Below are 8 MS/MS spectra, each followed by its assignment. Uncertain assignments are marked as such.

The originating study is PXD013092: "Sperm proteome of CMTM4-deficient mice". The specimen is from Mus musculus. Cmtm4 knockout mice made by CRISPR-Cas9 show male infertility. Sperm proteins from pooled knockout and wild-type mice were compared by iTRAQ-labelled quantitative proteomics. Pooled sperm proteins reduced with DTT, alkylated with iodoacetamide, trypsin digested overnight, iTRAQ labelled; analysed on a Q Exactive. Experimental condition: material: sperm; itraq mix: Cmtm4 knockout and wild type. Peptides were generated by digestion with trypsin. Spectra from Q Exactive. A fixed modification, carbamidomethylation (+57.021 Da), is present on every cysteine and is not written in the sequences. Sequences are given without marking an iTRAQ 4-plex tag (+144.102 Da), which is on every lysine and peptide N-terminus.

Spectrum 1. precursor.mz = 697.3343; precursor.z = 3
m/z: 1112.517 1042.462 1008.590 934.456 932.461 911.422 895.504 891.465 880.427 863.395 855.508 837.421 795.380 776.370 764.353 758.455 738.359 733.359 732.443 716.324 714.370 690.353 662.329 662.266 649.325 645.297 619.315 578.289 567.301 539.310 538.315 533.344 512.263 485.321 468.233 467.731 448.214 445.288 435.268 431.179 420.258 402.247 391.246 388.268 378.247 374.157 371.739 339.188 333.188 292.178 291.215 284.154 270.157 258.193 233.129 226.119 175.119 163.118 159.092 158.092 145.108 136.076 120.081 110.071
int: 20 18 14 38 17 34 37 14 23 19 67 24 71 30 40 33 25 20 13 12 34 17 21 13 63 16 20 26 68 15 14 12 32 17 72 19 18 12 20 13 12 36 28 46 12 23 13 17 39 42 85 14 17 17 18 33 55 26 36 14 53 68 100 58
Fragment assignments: 175.119 -> y(1) | 333.188 -> y(3) | 578.289 -> y(6) | 649.325 -> y(7) | 764.353 -> y(8) | 911.422 -> y(9) | 1042.462 -> y(10) | 339.188 -> b(2) | 468.233 -> b(3) | 567.301 -> b(4) | 284.154 -> b(4)^2+ | 714.370 -> b(5) | 934.456 -> b(7) | 467.731 -> b(7)^2+ | 158.092 -> y(1)-17 | 539.310 -> a(4) | 110.071 -> immonium H | 120.081 -> immonium F | 136.076 -> immonium Y | 145.108 -> tag ion
Proposed peptides:
1. GHEVFYGIMFDAGSTGTR via the M+1 peak 99%
Mods: only the fixed ones | Molecular formula: C90[13C]3H137N24[15N]O28S | Share of listed intensity explained: 43% | Backbone bonds with an ion: 12 of 17 | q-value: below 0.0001 | Measured neutral mass: 2088.981 Da (M+1 peak)

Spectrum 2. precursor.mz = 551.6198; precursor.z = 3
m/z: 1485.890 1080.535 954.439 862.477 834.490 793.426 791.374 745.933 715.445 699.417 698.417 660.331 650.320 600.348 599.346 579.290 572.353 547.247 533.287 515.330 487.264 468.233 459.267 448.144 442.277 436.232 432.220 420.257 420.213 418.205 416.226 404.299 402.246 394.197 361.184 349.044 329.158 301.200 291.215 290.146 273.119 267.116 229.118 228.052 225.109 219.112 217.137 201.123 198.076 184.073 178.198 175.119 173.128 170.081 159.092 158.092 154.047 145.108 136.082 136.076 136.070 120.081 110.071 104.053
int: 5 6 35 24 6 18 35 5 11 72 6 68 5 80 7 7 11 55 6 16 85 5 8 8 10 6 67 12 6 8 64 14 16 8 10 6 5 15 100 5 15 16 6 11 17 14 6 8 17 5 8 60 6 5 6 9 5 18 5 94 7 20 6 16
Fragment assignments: 175.119 -> y(1) | 290.146 -> y(2) | 361.184 -> y(3) | 432.220 -> y(4) | 547.247 -> y(5) | 660.331 -> y(6) | 791.374 -> y(7) | 954.439 -> y(8) | 301.200 -> b(2) | 416.226 -> b(3) | 487.264 -> b(4) | 600.348 -> b(5) | 699.417 -> b(6) | 862.477 -> b(7) | 158.092 -> y(1)-17 | 273.119 -> y(2)-17 | 459.267 -> a(4) | 572.353 -> a(5) | 834.490 -> a(7) | 201.123 -> int ID-28 | 229.118 -> int ID | 104.053 -> immonium M | 136.076 -> immonium Y | 145.108 -> tag ion
Proposed peptides:
1. GVN(deam)AIVYMIDAADR 99%
Mods: deamidation on N3 | Molecular formula: C69[13C]3H117N18[15N]O23S | Precursor error: +0.9 ppm | Share of listed intensity explained: 66% | Backbone bonds with an ion: 12 of 13 | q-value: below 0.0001 | Measured neutral mass: 1651.838 Da

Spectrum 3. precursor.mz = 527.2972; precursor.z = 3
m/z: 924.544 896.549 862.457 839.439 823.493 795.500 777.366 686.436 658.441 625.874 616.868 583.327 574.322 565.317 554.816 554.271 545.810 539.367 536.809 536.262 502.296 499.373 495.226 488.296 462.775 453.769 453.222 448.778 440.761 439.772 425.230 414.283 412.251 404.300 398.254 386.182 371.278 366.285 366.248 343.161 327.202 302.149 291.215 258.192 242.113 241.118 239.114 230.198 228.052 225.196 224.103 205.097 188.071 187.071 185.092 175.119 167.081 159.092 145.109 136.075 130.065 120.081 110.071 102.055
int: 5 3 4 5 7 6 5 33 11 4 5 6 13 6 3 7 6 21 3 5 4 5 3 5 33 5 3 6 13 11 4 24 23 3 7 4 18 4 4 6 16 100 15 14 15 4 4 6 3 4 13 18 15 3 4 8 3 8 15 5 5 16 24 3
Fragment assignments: 205.097 -> y(1) | 302.149 -> y(2) | 258.192 -> b(1) | 371.278 -> b(2) | 539.367 -> b(4) | 686.436 -> b(5) | 823.493 -> b(6) | 412.251 -> b(6)^2+ | 924.544 -> b(7) | 462.775 -> b(7)^2+ | 554.816 -> b(9)^2+ | 583.327 -> b(10)^2+ | 453.769 -> b(7)-18^2+ | 502.296 -> b(8)-18^2+ | 545.810 -> b(9)-18^2+ | 574.322 -> b(10)-18^2+ | 230.198 -> a(1) | 658.441 -> a(5) | 795.500 -> a(6) | 896.549 -> a(7) | 167.081 -> int PS-18 | 185.092 -> int PS | 224.103 -> int PSG-18 | 239.114 -> int HT | 242.113 -> int PSG | 343.161 -> int TPSG | 386.182 -> int FHT | 453.222 -> int PAFH | 554.271 -> int PAFHT | 110.071 -> immonium H | 120.081 -> immonium F | 159.092 -> immonium W | 145.109 -> tag ion
Proposed peptides:
1. LLPAFHTPSGIPW 99%
Mods: only the fixed ones | Molecular formula: C75[13C]3H114N17[15N]O17 | Precursor error: +1.1 ppm | Share of listed intensity explained: 69% | Backbone bonds with an ion: 10 of 12 | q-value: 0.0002 | Measured neutral mass: 1578.870 Da

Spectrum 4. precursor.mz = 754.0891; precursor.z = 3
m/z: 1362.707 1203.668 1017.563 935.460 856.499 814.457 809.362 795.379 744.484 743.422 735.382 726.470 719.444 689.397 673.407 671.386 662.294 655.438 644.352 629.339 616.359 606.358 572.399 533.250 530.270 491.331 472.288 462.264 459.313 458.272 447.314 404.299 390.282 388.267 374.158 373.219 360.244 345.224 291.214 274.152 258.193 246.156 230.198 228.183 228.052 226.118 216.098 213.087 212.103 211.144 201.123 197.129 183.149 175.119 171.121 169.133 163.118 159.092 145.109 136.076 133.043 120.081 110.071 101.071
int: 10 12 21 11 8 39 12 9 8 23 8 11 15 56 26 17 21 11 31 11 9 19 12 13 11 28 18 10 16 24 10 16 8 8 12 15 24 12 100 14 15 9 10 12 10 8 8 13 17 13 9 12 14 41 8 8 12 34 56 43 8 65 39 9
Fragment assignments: 175.119 -> y(1) | 447.314 -> y(2) | 673.407 -> y(4) | 1017.563 -> y(7) | 1203.668 -> y(9) | 258.193 -> b(1) | 458.272 -> b(3) | 644.352 -> b(4) | 743.422 -> b(5) | 814.457 -> b(6) | 230.198 -> a(1) | 616.359 -> a(4) | 101.071 -> immonium Q | 159.092 -> immonium W | 145.109 -> tag ion
Proposed peptides:
1. LAEWVAIQSVSAWPEKR via the M+2 peak 95%
Mods: only the fixed ones | Molecular formula: C99[13C]6H164N26[15N]2O27 | Share of listed intensity explained: 30% | Backbone bonds with an ion: 10 of 16 | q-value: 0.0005 | Measured neutral mass: 2259.245 Da (M+2 peak)

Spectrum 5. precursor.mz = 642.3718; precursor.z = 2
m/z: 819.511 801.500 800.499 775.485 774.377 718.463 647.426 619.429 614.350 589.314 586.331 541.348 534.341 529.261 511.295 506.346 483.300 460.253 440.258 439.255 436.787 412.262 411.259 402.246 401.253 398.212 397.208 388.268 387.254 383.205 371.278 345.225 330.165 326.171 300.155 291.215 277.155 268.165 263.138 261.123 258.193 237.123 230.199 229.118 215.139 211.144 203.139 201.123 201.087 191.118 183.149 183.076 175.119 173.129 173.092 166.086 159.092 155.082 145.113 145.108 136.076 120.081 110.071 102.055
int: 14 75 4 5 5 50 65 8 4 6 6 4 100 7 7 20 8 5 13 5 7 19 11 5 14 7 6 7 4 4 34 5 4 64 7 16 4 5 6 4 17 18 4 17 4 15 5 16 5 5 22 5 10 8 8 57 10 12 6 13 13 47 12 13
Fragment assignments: 166.086 -> y(1) | 237.123 -> y(2) | 258.193 -> b(1) | 371.278 -> b(2) | 534.341 -> b(3) | 647.426 -> b(4) | 718.463 -> b(5) | 819.511 -> b(6) | 801.500 -> b(6)-18 | 230.199 -> a(1) | 506.346 -> a(3) | 619.429 -> a(4) | 155.082 -> int AT-18 | 173.092 -> int AT | 173.129 -> int TV-28 | 183.076 -> int EA-18 | 201.087 -> int EA | 201.123 -> int TV | 229.118 -> int VE | 277.155 -> int IY | 300.155 -> int VEA | 330.165 -> int TVE | 102.055 -> immonium E | 120.081 -> immonium F | 136.076 -> immonium Y | 145.108 -> tag ion
Proposed peptides:
1. IIYIATVEAF 99%
Mods: only the fixed ones | Molecular formula: C60[13C]3H98N11[15N]O16 | Precursor error: -0.3 ppm | Share of listed intensity explained: 64% | Backbone bonds with an ion: 8 of 9 | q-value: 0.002 | Measured neutral mass: 1282.729 Da

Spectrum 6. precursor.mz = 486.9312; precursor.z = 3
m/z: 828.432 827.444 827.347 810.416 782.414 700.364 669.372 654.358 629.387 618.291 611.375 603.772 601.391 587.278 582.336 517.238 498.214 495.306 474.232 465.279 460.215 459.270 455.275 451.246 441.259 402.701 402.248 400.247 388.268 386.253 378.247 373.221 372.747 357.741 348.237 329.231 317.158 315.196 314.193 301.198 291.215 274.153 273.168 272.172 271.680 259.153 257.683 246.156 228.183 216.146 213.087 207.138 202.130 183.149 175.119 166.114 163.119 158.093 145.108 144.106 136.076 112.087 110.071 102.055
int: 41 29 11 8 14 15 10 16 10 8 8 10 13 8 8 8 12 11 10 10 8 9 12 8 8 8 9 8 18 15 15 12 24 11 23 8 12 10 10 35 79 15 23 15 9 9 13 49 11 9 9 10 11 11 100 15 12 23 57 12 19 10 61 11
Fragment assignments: 175.119 -> y(1) | 166.114 -> y(2)^2+ | 669.372 -> y(6) | 827.444 -> y(8) | 202.130 -> b(1) | 259.153 -> b(2) | 158.093 -> y(1)-17 | 314.193 -> y(2)-17 | 400.247 -> y(3)-18 | 810.416 -> y(8)-17 | 112.087 -> immonium R-17 | 145.108 -> tag ion
Proposed peptides:
1. GGATAGAGTGPPSRR via the M+2 peak 70%
2. something else 30%
Measured neutral mass: 1457.772 Da (M+2 peak)

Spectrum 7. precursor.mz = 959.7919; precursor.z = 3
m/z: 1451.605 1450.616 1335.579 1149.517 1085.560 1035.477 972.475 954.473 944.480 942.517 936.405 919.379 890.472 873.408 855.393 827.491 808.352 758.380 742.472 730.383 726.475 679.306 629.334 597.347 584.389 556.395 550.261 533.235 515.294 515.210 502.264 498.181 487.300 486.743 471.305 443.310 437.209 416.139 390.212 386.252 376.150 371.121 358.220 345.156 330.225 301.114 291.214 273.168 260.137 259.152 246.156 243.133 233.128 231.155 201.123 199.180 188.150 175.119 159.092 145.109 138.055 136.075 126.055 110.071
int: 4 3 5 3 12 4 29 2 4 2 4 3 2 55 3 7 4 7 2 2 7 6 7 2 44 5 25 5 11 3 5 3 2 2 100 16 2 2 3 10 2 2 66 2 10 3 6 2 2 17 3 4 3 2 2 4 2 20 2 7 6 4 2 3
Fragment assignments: 175.119 -> y(1) | 550.261 -> y(4) | 679.306 -> y(5) | 808.352 -> y(6) | 936.405 -> y(7) | 1035.477 -> y(8) | 1149.517 -> y(9) | 1335.579 -> y(11) | 1450.616 -> y(12) | 273.168 -> b(2) | 386.252 -> b(3) | 515.294 -> b(4) | 629.334 -> b(5) | 758.380 -> b(6) | 873.408 -> b(7) | 972.475 -> b(8) | 1085.560 -> b(9) | 533.235 -> y(4)-17 | 919.379 -> y(7)-17 | 855.393 -> b(7)-18 | 954.473 -> b(8)-18 | 188.150 -> a(1) | 487.300 -> a(4) | 730.383 -> a(6) | 944.480 -> a(8) | 301.114 -> int GEN | 376.150 -> int PYD | 416.139 -> int N(deam)GEN | 136.075 -> immonium Y | 145.109 -> tag ion
Proposed peptides:
1. AGLENEDVIIEVN(deam)GENVQEEPYDR via the M+1 peak 90%
Mods: deamidation on N13 | Molecular formula: C119[13C]3H190N31[15N]O48 | Share of listed intensity explained: 42% | Backbone bonds with an ion: 17 of 23 | Measured neutral mass: 2876.354 Da (M+1 peak)

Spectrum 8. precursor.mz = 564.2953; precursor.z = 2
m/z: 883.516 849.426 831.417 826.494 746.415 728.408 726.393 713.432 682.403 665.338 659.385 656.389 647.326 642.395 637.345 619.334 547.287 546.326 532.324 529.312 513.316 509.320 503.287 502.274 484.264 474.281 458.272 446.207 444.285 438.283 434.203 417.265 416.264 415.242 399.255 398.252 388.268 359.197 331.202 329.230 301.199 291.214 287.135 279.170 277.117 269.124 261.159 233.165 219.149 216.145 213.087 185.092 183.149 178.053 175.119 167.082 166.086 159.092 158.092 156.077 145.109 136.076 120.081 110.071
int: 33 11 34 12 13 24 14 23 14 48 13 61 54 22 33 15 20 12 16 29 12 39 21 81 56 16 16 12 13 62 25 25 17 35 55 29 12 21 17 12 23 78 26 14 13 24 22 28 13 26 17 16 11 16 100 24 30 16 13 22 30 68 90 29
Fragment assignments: 166.086 -> y(1) | 279.170 -> y(2) | 301.199 -> b(2) | 415.242 -> b(3) | 502.274 -> b(4) | 665.338 -> b(5) | 849.426 -> b(7) | 261.159 -> y(2)-18 | 484.264 -> b(4)-18 | 647.326 -> b(5)-18 | 831.417 -> b(7)-18 | 474.281 -> a(4) | 637.345 -> a(5) | 120.081 -> immonium F | 136.076 -> immonium Y | 145.109 -> tag ion
Proposed peptides:
1. GVNSYPSLF 99%
Mods: only the fixed ones | Molecular formula: C50[13C]3H78N11[15N]O15 | Precursor error: -1.8 ppm | Share of listed intensity explained: 35% | Backbone bonds with an ion: 6 of 8 | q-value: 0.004 | Measured neutral mass: 1126.576 Da